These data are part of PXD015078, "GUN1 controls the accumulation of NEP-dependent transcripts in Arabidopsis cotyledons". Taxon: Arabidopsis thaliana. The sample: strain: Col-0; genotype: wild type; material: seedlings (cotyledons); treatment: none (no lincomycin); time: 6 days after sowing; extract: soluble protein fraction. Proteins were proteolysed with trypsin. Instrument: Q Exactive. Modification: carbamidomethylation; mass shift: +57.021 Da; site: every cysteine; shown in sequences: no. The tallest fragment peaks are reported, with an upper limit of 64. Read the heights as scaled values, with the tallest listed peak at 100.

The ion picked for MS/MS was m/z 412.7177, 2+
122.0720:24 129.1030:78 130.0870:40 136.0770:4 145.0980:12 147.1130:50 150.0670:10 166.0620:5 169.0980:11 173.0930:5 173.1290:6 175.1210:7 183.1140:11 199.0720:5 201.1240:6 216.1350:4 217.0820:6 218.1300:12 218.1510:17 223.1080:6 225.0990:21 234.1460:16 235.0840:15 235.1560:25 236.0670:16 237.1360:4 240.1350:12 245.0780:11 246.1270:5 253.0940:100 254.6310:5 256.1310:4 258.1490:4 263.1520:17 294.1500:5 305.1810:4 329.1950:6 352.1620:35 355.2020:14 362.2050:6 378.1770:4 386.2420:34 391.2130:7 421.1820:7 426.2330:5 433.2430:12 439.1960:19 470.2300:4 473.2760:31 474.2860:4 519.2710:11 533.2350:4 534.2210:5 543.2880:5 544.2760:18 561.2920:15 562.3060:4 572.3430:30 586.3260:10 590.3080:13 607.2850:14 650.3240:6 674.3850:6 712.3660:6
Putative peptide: DHVSPAAK (very high, 99%)
Chemical formula: C35H57N11O12
Precursor mass error: +2.5 ppm
Explained intensity: 59%
Residues the ladder does not order: P5-A6
Explained peaks:
122.0720 24 ?
129.1030 78 y1-18
130.0870 40 y1-17
136.0770 4 ?
145.0980 12 ?
147.1130 50 y1
150.0670 10 ?
166.0620 5 ?
169.0980 11 int PA
173.0930 5 ?
173.1290 6 ?
175.1210 7 ?
183.1140 11 ?
199.0720 5 ?
201.1240 6 y2-17
216.1350 4 ?
217.0820 6 ?
218.1300 12 ?
218.1510 17 y2
223.1080 6 ?
225.0990 21 a2
234.1460 16 ?
235.0840 15 b2-18
235.1560 25 ?
236.0670 16 ?
237.1360 4 y5(2+)
240.1350 12 int PAA
245.0780 11 ?
246.1270 5 ?
253.0940 100 b2
254.6310 5 ?
256.1310 4 int SPA
258.1490 4 ?
263.1520 17 ?
294.1500 5 ?
305.1810 4 ?
329.1950 6 ?
352.1620 35 b3
355.2020 14 y7(2+)
362.2050 6 ?
378.1770 4 ?
386.2420 34 y4
391.2130 7 ?
421.1820 7 b4-18
426.2330 5 ?
433.2430 12 ?
439.1960 19 b4
470.2300 4 ?
473.2760 31 y5
474.2860 4 ?
519.2710 11 ?
533.2350 4 ?
534.2210 5 ?
543.2880 5 ?
544.2760 18 ?
561.2920 15 ?
562.3060 4 ?
572.3430 30 y6
586.3260 10 ?
590.3080 13 ?
607.2850 14 b6
650.3240 6 ?
674.3850 6 ?
712.3660 6 ?